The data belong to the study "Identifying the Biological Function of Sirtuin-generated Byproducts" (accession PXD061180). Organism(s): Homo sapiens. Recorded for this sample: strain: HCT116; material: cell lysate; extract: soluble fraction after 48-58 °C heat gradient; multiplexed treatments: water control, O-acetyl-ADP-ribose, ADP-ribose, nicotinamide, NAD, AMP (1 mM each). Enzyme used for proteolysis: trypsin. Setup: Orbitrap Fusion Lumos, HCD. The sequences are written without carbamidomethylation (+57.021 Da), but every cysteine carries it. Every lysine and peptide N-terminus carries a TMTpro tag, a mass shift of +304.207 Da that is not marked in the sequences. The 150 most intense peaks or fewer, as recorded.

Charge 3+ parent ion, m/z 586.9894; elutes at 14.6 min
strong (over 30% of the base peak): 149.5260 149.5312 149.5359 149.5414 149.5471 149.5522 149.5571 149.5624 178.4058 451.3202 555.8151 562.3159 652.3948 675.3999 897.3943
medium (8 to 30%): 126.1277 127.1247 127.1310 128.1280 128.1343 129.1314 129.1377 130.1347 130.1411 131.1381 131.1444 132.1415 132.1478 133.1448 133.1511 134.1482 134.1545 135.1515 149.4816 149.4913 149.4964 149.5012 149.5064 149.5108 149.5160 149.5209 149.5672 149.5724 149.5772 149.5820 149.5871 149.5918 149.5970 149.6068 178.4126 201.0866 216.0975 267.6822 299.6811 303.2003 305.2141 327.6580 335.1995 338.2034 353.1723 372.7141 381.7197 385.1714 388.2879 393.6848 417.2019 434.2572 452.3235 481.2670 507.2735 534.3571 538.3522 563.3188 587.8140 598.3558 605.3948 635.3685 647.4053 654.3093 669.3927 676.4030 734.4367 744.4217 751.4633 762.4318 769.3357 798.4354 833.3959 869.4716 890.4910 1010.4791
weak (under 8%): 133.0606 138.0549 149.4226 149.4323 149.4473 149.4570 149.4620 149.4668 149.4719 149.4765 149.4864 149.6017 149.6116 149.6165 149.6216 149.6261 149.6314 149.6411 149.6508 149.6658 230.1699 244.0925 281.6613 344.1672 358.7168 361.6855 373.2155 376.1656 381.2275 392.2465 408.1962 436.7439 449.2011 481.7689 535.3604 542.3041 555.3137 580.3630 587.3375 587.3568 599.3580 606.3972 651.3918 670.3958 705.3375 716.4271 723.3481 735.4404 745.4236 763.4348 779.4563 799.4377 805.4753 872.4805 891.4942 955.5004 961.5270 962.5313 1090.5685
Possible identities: {"EQLSQAEAM(ox)K": "99%"}
PTMs: oxidation on M9; Formula: C62[13C]14H129N15[15N]4O25S; Precursor error: -0.9 ppm; Cleavages seen: 9 of 9; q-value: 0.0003; Organism: Homo sapiens; Precursor neutral mass: 1757.946 Da
Assignments: reporter (126.13), reporter (127.12), reporter (127.13), reporter (128.13), reporter (128.13), reporter (129.13), reporter (129.14), reporter (130.13), reporter (130.14), reporter (131.14), reporter (131.14), reporter (132.14), reporter (132.15), reporter (133.14), reporter (133.15), reporter (134.15), reporter (134.15), reporter (135.15), y2-CH4SO++ (267.68), y2++ (299.68), y3-CH4SO++ (303.20), whole tag (305.21), y3++ (335.20), b1 (434.26), y1 (451.32), y1 iso1 (452.32), y2-CH4SO (534.36), y2-CH4SO iso1 (535.36), b2 (562.32), b2 iso1 (563.32), y2 (598.36), y2 iso1 (599.36), y3-CH4SO (605.39), y3-CH4SO iso1 (606.40), a3 (647.41), y3 (669.39), y3 iso1 (670.40), b3 (675.40), b3 iso1 (676.40), a4 (734.44), a4 iso1 (735.44), b4-H2O (744.42), b4-H2O iso1 (745.42), b4 (762.43), b4 iso1 (763.43), y4 (798.44), y4 iso1 (799.44), y5-CH4SO (805.48), y5 (869.47), b5-H2O (872.48), b5 (890.49), b5 iso1 (891.49), b6 (961.53), b6 iso1 (962.53), b7 (1090.57)